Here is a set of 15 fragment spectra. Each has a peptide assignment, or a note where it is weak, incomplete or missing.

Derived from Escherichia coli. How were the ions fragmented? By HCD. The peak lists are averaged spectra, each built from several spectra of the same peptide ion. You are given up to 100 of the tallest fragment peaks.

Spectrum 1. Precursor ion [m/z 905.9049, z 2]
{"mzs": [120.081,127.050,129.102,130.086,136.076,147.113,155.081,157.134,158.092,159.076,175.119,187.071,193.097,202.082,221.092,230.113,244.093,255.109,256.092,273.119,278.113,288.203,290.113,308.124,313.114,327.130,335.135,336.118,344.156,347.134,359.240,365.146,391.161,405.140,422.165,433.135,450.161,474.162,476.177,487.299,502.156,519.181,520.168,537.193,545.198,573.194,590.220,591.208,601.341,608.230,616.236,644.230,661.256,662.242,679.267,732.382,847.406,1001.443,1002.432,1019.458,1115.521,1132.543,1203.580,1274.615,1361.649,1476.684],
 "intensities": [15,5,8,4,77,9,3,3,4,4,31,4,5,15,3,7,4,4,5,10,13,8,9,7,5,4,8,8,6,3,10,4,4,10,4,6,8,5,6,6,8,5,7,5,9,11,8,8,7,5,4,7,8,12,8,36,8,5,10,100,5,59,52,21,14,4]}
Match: NGYN[+0.9840]SAALN[+0.9840]GDMNQALR
Probability correct: 60%
Could also be: N[+0.9840]GYNSAALN[+0.9840]GDMNQALR 35%
Same sequence; the site is what is uncertain.
Ions assigned (first sequence):
imm. Y	136.076
y1-NH3	158.092
internal SA	159.076
y1	175.119
internal GY-CO	193.097
internal GY	221.092
internal SAA	230.113
y2	288.203
b3	335.135
internal GYN[+0.9840]	336.118
y3	359.240
a4	422.165
b4-NH3	433.135
b4	450.161
y4	487.299
b5-H2O	519.181
b5-NH3	520.168
b5	537.193
b6-H2O	590.220
b6-NH3	591.208
y5	601.341
b6	608.230
b7-H2O	661.256
b7-NH3	662.242
b7	679.267
y6	732.382
y7	847.406
y9-H2O	1001.443
y9-NH3	1002.432
y9	1019.458
y10-NH3	1115.521
y10	1132.543
y11	1203.580
y12	1274.615
y13	1361.649
y14	1476.684

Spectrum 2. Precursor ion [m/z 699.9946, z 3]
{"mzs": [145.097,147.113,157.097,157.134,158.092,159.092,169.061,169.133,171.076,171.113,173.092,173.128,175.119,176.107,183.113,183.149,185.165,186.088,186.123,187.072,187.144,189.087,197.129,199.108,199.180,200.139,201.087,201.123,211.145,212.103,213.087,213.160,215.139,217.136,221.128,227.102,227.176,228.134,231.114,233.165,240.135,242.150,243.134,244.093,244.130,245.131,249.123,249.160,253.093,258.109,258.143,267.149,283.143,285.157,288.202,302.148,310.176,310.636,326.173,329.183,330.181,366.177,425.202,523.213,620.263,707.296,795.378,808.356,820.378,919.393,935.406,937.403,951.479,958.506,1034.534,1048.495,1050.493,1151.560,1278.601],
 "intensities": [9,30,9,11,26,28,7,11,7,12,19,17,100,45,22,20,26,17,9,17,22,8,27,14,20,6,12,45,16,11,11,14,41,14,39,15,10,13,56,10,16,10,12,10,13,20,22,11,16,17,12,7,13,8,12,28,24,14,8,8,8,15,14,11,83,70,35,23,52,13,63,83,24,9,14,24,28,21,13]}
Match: N[+0.9840]HLNGN[+0.9840]GVEIIDISPMGC[+57.0215]R
Probability correct: 50%
Could also be: N[+0.9840]HLN[+0.9840]GNGVEIIDISPMGC[+57.0215]R 50%
Same sequence; the site is what is uncertain.
Ions assigned (first sequence):
y1-NH3	158.092
y1	175.119
b2	253.093
internal LNG	285.157
y5++	310.636
b3	366.177
y4	523.213
y5	620.263
y6	707.296
b8	808.356
y7	820.378
b9-H2O	919.393
y8	935.406
b9	937.403
y9	1048.495
b10	1050.493
b12	1278.601

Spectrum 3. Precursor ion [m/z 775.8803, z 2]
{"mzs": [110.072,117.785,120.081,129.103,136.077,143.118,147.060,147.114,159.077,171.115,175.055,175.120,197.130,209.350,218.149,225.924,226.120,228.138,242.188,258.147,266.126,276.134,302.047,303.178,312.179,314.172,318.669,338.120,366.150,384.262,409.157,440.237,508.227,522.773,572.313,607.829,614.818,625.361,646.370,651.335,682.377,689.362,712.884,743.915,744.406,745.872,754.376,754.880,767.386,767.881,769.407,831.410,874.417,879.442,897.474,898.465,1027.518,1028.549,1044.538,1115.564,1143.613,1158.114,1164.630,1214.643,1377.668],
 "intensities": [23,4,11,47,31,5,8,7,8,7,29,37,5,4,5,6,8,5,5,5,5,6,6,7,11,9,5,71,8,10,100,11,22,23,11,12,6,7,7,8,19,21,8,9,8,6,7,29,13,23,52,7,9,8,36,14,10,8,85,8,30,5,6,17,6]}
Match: [+42.0106]-MYAVFQSGGKQHR
Probability correct: 99%
Ions assigned:
imm. H	110.072
imm. F	120.081
imm. Y	136.077
internal AV-CO	143.118
internal AV	171.115
y1	175.120
internal QH	266.126
internal FQ	276.134
y2	312.179
y3	440.237
y9++	522.773
y10++	572.313
y11++	607.829
y5	625.361
y6	682.377
y12++	689.362
p-NH3++	767.386
p-NH3++ isotope	767.881
y7	769.407
y8-H2O	879.442
y8	897.474
y8 isotope	898.465
y9-NH3	1027.518
y9	1044.538
y10	1143.613
y11	1214.643

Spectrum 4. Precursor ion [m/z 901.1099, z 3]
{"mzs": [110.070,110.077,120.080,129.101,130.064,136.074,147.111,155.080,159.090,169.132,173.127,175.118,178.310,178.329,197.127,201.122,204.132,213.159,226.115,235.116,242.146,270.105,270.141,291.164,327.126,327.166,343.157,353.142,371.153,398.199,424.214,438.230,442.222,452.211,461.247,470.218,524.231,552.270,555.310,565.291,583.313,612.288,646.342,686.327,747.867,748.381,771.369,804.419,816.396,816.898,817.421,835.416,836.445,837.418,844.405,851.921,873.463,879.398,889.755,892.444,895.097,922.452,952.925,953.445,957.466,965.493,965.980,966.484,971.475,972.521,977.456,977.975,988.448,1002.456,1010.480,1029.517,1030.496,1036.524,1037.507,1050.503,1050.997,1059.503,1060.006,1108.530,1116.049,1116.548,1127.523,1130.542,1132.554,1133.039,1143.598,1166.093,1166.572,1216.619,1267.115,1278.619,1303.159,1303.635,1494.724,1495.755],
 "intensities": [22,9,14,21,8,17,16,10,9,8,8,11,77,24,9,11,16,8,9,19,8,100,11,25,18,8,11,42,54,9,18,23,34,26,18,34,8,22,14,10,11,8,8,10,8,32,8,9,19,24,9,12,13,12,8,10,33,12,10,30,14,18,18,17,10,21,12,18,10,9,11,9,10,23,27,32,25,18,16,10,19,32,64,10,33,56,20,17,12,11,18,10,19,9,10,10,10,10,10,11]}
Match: PGDTVLGMN[+0.9840]LAHGGHLTHGSPVNFSGK
Probability correct: 99%
Ions assigned:
imm. H	110.070
imm. F	120.080
y1-H2O	129.101
y1	147.111
b2	155.080
internal PV-CO	169.132
internal TV-CO	173.127
internal PV	197.127
internal TV	201.122
y2	204.132
internal VL	213.159
b3	270.105
y3	291.164
a4	343.157
b4-H2O	353.142
b4	371.153
internal SPVN	398.199
y4	438.230
a5	442.222
b5-H2O	452.211
b5	470.218
y5	552.270
a6	555.310
b6-H2O	565.291
b6	583.313
y15++	747.867
y7	748.381
b8	771.369
y16++	816.396
y16++ isotope	816.898
y8-H2O	817.421
y8	835.416
y17++	851.921
y9	892.444
p-H2O+++	895.097
y19-NH3++	957.466
y19++	965.980
y19++ isotope	966.484
b20++	977.456
y10	1029.517
y21-H2O++	1050.997
y21++	1060.006
y22++	1116.548
y11	1130.542
b23++	1132.554
b23++ isotope	1133.039
y23++	1166.093
y24++	1216.619
y15	1494.724

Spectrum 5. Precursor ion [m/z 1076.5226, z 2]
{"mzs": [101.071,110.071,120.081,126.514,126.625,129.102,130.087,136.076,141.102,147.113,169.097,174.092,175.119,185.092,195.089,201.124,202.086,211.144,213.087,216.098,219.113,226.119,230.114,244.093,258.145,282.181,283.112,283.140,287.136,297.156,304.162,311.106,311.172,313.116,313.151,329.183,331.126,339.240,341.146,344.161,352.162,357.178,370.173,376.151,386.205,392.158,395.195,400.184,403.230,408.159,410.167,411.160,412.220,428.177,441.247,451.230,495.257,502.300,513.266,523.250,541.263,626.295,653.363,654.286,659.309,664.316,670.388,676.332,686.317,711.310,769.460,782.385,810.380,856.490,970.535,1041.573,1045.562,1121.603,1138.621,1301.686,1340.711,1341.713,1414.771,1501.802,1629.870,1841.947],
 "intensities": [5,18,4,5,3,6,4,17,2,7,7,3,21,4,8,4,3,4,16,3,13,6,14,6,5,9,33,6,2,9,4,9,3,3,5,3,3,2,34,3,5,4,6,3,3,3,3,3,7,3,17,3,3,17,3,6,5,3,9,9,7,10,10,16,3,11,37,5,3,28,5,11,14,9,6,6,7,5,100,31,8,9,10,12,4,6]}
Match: M[+15.9949]YPDQSLYPANSVPAVVER
Probability correct: 99%
Ions assigned:
imm. Q	101.071
imm. Y	136.076
internal PA-CO	141.102
internal PA	169.097
internal NS-CO	174.092
y1	175.119
internal PD-CO	185.092
internal SL	201.124
internal NS	202.086
internal PD	213.087
internal QS	216.098
internal DQ	244.093
a2	283.112
internal PAN	283.140
y2-NH3	287.136
y2	304.162
b2	311.106
internal QSL-H2O	311.172
internal DQS-H2O	313.116
internal QSL	329.183
internal DQS	331.126
internal PDQ	341.146
b3-CH4SO	344.161
internal PANS	370.173
internal YPD	376.151
y3-NH3	386.205
y3	403.230
b3	408.159
internal PDQS	428.177
y4	502.300
internal PDQSL	541.263
y6-NH3	653.363
y6	670.388
y7	769.460
y8	856.490
y9	970.535
y10	1041.573
y11-NH3	1121.603
y11	1138.621
y12	1301.686
y13	1414.771
y14	1501.802
y15	1629.870
y17	1841.947

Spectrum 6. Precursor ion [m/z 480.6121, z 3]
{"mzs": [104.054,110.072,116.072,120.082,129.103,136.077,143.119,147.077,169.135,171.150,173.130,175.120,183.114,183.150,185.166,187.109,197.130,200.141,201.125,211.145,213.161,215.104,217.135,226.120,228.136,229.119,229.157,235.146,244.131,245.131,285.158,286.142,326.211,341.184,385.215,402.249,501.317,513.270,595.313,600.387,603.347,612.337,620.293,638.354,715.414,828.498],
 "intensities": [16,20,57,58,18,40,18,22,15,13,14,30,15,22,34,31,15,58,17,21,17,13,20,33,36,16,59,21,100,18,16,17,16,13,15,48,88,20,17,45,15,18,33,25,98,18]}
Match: NLGLDVLDVVNLR
Probability correct: 99%
Ions assigned:
y1	175.120
a2	200.141
b2	228.136
b3	285.158
internal GLD	286.142
internal GLDV	385.215
y3	402.249
y4	501.317
b5	513.270
b6-NH3	595.313
y5	600.387
b6	612.337
y6	715.414
y7	828.498

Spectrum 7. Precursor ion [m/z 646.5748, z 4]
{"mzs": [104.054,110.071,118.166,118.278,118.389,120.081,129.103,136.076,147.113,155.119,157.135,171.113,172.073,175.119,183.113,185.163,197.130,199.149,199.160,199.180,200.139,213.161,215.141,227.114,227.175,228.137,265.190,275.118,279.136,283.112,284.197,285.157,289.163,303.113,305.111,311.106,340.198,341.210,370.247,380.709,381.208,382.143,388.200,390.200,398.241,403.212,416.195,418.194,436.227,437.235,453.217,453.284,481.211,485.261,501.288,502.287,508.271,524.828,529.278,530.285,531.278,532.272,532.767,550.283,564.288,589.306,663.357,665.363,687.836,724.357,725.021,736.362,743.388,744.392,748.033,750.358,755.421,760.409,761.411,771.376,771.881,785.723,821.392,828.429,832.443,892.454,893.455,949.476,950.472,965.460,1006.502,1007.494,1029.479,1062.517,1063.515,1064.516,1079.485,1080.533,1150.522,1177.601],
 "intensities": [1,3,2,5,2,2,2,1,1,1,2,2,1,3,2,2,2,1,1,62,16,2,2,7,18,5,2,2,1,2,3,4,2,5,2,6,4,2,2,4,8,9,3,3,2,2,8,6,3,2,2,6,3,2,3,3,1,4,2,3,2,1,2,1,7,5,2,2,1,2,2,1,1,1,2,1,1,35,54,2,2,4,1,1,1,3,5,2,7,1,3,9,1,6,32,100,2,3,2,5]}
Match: N[+0.9840]ILAIQSHVVYGHAGNSAAEFPMR
Probability correct: 80%
Could also be: NILAIQSHVVYGHAGN[+0.9840]SAAEFPMR 10%
Same sequence; the site is what is uncertain.
Ions assigned (first sequence):
imm. M	104.054
imm. H	110.071
imm. F	120.081
imm. Y	136.076
y1	175.119
y3	403.212
b10-NH3++	530.285
y4-H2O	532.272
y4	550.283
y20+++	724.357
b14-NH3++	744.392
y21+++	748.033
y6	750.358
y22+++	785.723
y7	821.392
y18++	965.460
y19++	1029.479
y10	1079.485
y11	1150.522

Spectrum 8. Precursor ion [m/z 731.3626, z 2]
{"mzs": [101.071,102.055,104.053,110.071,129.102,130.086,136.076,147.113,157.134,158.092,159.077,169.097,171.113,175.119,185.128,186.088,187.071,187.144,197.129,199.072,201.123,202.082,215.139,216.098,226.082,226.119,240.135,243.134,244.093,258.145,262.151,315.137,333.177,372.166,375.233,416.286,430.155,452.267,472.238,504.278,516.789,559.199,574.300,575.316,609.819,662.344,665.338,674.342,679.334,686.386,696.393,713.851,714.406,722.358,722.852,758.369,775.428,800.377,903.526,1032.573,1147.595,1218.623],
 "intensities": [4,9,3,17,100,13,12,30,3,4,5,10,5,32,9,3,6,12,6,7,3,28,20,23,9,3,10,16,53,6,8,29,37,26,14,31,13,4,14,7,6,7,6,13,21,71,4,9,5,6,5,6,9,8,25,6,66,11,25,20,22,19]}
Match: NEADEKLSAELSR
Probability correct: 99%
Ions assigned:
imm. E	102.055
y1-NH3	158.092
internal SA	159.077
y1	175.119
internal AD	187.071
internal LS	201.123
internal EL-CO	215.139
a2	216.098
b2-H2O	226.082
internal EK-H2O	240.135
internal EL	243.134
b2	244.093
internal EK	258.145
y2	262.151
y3	375.233
b4	430.155
y8++	452.267
y4	504.278
y9++	516.789
b5	559.199
y10++	574.300
y5	575.316
y11++	609.819
y6	662.344
y12-H2O++	665.338
y12++	674.342
p-H2O++	722.358
p-NH3++	722.852
y7	775.428
b7	800.377
y8	903.526
y9	1032.573
y10	1147.595
y11	1218.623

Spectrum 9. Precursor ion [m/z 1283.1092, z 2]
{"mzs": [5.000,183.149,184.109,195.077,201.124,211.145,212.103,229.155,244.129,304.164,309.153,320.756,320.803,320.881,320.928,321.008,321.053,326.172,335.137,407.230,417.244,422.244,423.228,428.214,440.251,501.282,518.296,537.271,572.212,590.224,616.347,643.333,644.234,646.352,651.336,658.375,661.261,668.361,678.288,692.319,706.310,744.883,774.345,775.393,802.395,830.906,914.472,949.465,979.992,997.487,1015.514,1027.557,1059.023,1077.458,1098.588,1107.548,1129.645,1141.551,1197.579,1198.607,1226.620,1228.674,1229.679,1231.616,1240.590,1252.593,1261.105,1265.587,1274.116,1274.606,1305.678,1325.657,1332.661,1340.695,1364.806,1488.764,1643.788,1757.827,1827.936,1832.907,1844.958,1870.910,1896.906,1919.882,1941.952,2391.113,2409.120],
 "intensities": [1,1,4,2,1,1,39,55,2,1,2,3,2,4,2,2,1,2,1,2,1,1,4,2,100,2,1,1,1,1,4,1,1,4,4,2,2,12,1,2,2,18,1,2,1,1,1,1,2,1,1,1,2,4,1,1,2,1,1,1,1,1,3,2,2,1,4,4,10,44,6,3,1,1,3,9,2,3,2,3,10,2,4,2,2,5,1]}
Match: NGYNSAALNGDMNQALREQTLER
Probability correct: 99%
Ions assigned:
y2	304.164
b3	335.137
y3	417.244
y4	518.296
b6-NH3	590.224
y5	646.352
b7-NH3	661.261
b7	678.288
y12++	744.883
b8-NH3	774.345
y6	775.393
y13++	802.395
y14++	830.906
y7-NH3	914.472
y17++	979.992
y18++	1015.514
y8-NH3	1027.557
y19++	1059.023
b11	1077.458
y9-NH3	1098.588
y20-NH3++	1107.548
y21++	1197.579
p-H2O++	1274.116
p-NH3++	1274.606
y11-NH3	1340.695
y12	1488.764
y14-NH3	1643.788
y15-NH3	1757.827
y16-NH3	1870.910
b18	1919.882
y17-NH3	1941.952
b22	2391.113

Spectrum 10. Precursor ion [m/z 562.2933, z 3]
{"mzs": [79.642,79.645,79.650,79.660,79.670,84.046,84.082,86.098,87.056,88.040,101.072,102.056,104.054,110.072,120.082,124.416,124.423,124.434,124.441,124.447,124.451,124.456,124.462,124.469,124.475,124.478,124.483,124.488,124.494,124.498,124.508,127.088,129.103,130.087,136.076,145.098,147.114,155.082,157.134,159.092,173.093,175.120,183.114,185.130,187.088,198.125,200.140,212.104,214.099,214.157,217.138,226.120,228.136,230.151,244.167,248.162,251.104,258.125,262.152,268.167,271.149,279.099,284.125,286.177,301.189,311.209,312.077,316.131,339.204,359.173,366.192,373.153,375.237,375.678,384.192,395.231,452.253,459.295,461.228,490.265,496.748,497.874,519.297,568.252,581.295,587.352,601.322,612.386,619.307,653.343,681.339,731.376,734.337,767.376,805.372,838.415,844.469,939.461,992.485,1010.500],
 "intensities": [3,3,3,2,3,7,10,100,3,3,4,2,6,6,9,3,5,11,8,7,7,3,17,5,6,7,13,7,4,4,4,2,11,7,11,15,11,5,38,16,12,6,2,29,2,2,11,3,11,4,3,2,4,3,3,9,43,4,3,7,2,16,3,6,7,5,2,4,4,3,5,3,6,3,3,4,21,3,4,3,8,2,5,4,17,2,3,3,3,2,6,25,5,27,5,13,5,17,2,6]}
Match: NIN[+0.9840]PTQTAAWQALQK
Probability correct: 75%
Could also be: N[+0.9840]INPTQTAAWQALQK 10%
Same sequence; the site is what is uncertain.
Ions assigned (first sequence):
imm. Q-NH3	84.046
imm. K-NH3	84.082
imm. L/I	86.098
a1	87.056
imm. Q	101.072
y1-H2O	129.103
y1-NH3	130.087
y1	147.114
imm. W	159.092
a2	200.140
b2	228.136
y4++	230.151
y4	459.295
y5	587.352
y7	844.469

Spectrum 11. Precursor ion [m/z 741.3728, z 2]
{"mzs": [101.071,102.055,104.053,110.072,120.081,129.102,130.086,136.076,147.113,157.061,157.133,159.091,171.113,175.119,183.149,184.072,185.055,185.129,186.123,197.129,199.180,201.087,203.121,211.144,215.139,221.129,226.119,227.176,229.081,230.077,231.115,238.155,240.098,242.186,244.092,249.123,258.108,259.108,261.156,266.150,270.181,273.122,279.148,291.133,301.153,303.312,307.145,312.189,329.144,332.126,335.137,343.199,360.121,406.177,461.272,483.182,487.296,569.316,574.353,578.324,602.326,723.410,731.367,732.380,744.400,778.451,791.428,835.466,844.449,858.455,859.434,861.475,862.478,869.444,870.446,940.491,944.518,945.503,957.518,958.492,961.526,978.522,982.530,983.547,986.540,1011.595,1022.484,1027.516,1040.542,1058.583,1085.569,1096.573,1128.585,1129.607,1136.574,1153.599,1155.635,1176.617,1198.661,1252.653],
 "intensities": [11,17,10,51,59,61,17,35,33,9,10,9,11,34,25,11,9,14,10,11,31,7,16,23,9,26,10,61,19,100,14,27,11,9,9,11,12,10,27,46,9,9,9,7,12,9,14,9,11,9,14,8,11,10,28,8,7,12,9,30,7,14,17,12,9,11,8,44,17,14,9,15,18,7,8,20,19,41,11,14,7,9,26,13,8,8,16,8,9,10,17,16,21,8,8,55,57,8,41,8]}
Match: NN[+0.9840]VGNFGGFLSINK
Probability correct: 60%
Could also be: N[+0.9840]NVGNFGGFLSINK 40%
Same sequence; the site is what is uncertain.
Ions assigned (first sequence):
imm. F	120.081
y1-H2O	129.102
y1-NH3	130.086
y1	147.113
b2	230.077
y2	261.156
a3	301.153
b3	329.144
y4	461.272
b5-NH3	483.182
y5	574.353
p-H2O++	732.380
y7	778.451
y8	835.466
y9	982.530
y9 isotope	983.547
y10	1096.573
y11-NH3	1136.574
y11	1153.599
y12	1252.653

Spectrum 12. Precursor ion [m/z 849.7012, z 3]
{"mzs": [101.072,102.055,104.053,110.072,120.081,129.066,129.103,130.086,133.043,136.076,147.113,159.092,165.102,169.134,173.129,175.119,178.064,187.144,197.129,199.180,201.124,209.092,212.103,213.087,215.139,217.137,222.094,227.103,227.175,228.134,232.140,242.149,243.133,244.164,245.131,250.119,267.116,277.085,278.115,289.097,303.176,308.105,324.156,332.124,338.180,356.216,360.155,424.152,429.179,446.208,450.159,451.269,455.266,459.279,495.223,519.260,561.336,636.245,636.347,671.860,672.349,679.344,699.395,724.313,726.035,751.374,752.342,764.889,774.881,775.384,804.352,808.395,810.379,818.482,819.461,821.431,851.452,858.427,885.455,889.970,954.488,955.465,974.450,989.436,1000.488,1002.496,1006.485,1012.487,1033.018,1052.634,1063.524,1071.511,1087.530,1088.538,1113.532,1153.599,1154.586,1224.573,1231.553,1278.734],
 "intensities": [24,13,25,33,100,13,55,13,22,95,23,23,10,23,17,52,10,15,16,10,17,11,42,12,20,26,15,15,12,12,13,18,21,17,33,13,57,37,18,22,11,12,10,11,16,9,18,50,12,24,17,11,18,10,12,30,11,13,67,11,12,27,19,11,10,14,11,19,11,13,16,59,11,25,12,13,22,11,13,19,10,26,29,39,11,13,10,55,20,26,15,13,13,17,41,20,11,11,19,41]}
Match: MYPNYAMFC[+57.0215]QQTGFGDGQIYR
Probability correct: 90%
Ions assigned:
imm. Q	101.072
imm. M	104.053
imm. F	120.081
imm. C(cam)	133.043
imm. Y	136.076
y1	175.119
a2	267.116
y2	338.180
internal PNYA	446.208
y3	451.269
y5	636.347
internal PNYAMF	724.313
y6	751.374
y7	808.395
y8	955.465
y9	1012.487
y10	1113.532
y11-NH3	1224.573

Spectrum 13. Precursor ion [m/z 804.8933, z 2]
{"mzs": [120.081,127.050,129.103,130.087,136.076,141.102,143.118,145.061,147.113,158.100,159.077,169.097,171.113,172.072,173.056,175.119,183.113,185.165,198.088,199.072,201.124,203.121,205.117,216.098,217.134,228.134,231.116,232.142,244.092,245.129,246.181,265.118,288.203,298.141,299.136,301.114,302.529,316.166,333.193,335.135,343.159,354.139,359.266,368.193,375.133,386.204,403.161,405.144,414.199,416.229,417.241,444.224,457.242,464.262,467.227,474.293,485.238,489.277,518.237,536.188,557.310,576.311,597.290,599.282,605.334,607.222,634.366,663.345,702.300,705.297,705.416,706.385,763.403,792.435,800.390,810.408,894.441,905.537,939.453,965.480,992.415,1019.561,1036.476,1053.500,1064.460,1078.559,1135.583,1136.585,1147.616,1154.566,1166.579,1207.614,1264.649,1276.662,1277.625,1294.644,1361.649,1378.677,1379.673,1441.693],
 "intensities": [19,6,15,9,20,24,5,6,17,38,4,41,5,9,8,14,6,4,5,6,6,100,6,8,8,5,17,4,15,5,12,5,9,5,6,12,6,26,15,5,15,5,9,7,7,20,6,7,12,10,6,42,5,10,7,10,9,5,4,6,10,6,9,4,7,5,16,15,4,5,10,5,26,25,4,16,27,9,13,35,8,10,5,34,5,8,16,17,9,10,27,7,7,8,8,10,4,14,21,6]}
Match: MVN[+0.9840]GAGLAMGTMDIVK
Probability correct: 99%
Ions assigned:
y1-H2O	129.103
y1-NH3	130.087
y1	147.113
a2	203.121
b2	231.116
internal N[+0.9840]GA	244.092
y2	246.181
internal N[+0.9840]GAG	301.114
internal LAM	316.166
internal VN[+0.9840]GA	343.159
y3	359.266
b4	403.161
internal GTMD	405.144
y4	474.293
y5	605.334
y6	706.385
y7	763.403
y8	894.441
y9	965.480
y10	1078.559
y11	1135.583
y11 isotope	1136.585
y14-NH3	1361.649
y14	1378.677
y14 isotope	1379.673

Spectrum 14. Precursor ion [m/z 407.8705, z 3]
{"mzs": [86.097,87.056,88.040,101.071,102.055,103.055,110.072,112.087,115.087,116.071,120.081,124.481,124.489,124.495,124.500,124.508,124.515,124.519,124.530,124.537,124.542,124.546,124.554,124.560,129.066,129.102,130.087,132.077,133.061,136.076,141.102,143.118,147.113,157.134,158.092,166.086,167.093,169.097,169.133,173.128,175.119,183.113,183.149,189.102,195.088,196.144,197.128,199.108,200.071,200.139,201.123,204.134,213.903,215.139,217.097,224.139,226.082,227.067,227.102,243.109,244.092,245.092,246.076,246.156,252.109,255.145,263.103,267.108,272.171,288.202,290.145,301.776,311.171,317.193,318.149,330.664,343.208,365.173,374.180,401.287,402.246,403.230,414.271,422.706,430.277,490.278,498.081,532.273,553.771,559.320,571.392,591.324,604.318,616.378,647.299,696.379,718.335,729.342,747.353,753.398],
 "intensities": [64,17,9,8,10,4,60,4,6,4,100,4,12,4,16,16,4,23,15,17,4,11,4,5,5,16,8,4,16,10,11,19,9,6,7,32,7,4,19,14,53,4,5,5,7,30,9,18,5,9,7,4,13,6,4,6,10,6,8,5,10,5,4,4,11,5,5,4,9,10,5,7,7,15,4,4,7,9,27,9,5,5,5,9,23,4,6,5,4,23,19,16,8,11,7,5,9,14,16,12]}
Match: PENQGHEIAAR
Probability correct: 99%
Ions assigned:
imm. L/I	86.097
imm. N	87.056
imm. Q	101.071
imm. E	102.055
imm. H	110.072
imm. R-NH3	112.087
y1-NH3	158.092
y1	175.119
a2	199.108
b2	227.102
y2	246.156
y3	317.193
y4	430.277
y10-H2O++	553.771
y5	559.320
y6	696.379
y7	753.398

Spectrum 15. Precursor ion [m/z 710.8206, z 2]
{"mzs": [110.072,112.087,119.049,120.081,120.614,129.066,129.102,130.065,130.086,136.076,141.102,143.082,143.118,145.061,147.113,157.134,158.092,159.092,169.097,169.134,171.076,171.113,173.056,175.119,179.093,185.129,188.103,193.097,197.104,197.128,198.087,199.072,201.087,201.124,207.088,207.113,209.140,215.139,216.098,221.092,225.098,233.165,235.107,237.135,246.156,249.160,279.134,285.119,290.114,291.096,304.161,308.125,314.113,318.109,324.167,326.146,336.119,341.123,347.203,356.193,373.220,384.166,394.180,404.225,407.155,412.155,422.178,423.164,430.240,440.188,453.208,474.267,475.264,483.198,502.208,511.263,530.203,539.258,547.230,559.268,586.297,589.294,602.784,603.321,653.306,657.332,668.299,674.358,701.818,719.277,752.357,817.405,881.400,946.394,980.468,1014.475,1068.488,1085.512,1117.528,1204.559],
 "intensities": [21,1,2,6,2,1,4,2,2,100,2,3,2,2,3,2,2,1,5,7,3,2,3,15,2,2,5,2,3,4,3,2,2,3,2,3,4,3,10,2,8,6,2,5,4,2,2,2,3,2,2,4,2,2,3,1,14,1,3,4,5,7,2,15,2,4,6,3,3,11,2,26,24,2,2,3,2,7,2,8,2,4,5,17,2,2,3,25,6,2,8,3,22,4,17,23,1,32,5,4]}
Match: N[+0.9840]TSHVEYDTPTR
Probability correct: 99%
Ions assigned:
imm. H	110.072
imm. R-NH3	112.087
imm. Y	136.076
y1-NH3	158.092
y1	175.119
internal SH-CO	197.104
b2-H2O	199.072
internal SH-H2O	207.088
internal HV-CO	209.140
internal SH	225.098
internal HV	237.135
internal SHV	324.167
internal TSH	326.146
y3-NH3	356.193
y3	373.220
b4-H2O	423.164
internal SHVE	453.208
y4	474.267
y9++	559.268
y5	589.294
y10++	602.784
y11++	653.306
p-H2O++	701.818
y6	752.357
y7	881.400
y8	980.468
y9	1117.528
y10	1204.559